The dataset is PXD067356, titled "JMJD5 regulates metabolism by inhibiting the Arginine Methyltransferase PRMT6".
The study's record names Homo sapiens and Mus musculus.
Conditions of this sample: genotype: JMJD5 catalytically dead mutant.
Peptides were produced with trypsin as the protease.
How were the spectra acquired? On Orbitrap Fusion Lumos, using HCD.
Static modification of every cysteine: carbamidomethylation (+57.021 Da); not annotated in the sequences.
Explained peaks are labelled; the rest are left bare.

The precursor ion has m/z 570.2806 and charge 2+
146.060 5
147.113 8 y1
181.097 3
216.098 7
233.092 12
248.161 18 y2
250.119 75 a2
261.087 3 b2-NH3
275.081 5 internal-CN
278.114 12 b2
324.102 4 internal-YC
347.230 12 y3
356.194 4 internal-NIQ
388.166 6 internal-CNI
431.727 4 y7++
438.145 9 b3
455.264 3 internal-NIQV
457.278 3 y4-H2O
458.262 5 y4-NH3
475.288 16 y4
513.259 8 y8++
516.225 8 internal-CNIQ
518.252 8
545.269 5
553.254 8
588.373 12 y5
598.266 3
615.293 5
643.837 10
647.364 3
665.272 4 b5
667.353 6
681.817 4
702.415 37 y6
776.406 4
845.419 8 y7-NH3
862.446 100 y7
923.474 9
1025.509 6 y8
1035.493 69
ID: NYCNIQVTK (99%)
PTMs: only the fixed ones | Precursor error: +2.2 ppm | Bond coverage: 8 of 8 | Neutral mass: 1138.547 Da